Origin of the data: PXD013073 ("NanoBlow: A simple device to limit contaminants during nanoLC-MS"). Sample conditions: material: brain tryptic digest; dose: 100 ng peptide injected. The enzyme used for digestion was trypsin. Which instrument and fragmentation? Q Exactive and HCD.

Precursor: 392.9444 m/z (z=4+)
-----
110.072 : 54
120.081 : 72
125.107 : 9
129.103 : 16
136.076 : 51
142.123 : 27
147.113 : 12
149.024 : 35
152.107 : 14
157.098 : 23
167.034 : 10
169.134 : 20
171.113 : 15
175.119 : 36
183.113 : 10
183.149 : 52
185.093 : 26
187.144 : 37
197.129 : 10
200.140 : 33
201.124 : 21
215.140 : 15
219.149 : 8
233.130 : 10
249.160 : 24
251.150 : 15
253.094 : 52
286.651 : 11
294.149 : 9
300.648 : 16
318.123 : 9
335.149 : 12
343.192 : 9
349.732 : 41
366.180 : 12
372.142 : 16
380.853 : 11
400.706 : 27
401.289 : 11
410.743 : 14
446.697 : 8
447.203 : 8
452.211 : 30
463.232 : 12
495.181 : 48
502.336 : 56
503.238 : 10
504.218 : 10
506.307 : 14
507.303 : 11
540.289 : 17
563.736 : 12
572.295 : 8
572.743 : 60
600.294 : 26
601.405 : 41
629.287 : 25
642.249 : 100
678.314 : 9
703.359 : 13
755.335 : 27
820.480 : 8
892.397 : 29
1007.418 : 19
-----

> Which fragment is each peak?
110.072  imm. H
120.081  imm. F
175.119  y1
187.144  a2
197.129  b2-H2O
215.140  b2
251.150  IH internal
253.094  HD internal
318.123  y2-NH3
335.149  y2
366.180  IHD internal
446.697  y6 2+
447.203  y6 2+ isotope
452.211  y10 3+
463.232  PIHD internal
495.181  y3
503.238  IHDH internal
504.218  y7 2+
563.736  y8-H2O 2+
572.743  y8 2+
600.294  PIHDH internal
629.287  y9 2+
642.249  y4
755.335  y5
892.397  y6
1007.418  y7

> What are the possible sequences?
1. LTPIHDHIFC[Carbamidomethyl]C[Carbamidomethyl]R [99%]